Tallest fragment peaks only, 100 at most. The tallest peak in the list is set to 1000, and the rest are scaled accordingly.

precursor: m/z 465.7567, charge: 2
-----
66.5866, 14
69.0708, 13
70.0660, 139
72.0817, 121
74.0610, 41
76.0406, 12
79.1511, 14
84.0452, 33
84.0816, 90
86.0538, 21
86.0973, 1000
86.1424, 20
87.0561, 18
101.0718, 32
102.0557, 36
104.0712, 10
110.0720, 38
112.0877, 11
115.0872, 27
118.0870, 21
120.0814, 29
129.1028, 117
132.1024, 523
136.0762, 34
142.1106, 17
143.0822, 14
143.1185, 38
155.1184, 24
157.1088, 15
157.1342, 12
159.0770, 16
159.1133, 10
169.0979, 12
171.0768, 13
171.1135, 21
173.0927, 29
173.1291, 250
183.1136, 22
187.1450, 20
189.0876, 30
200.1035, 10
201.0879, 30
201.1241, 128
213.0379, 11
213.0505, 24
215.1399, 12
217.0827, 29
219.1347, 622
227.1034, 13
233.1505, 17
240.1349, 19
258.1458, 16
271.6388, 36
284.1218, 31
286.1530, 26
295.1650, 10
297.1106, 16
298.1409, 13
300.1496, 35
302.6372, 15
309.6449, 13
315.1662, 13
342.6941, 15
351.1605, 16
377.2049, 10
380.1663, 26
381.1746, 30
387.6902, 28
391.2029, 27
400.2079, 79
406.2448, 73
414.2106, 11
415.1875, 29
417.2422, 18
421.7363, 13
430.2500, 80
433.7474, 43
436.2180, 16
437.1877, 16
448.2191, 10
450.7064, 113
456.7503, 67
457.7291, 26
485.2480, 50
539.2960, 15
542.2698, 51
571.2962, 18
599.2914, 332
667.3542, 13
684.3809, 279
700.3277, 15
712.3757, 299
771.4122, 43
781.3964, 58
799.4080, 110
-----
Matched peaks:
y1 +I 132.1024
y2 +S 219.1347
b2 +RE 286.1530
b4 +AG 414.2106
b5 +A 485.2480
b6 +G 542.2698
b6²⁺ 271.6388
b7 +G 599.2914
b7²⁺ 300.1496
b8 +L 712.3757
b9 +S 799.4080
b9²⁺ 400.2079
y2-H2O 201.1241
b9-H2O 781.3964
b9-H2O²⁺ 391.2029
a7 571.2962
a8 684.3809
a9 771.4122
p-H2O²⁺ 456.7503
int GL-CO 143.1185
int GL 171.1135
int EA-CO 173.0927
int AGA 200.1035
int EA 201.0879
int GLS-H2O 240.1349
int GLS 258.1458
int GGLS 315.1662
immonium E-H2O 84.0452
immonium L/I 86.0973
immonium E 102.0557
immonium R-NH3 112.0877
Candidate peptides:
#1 REAGAGGLSI - 99%
Mods: none
Elemental formula: C38H67N13O14
Calculated monoisotopic mass: 929.4930 Da
Error: +6.2 ppm
Order not shown by the fragments: R1-E2, A3-G4

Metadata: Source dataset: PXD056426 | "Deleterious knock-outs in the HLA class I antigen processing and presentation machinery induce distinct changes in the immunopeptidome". The analysed material came from Homo sapiens. Sample details: strain: HAP1; material: cultured cells; extract: HLA class I immunopeptides (W6/32 immunoprecipitation). Note that the peptides were measured with no protease digestion. MS2 spectra: HCD, acquired on Q Exactive HF.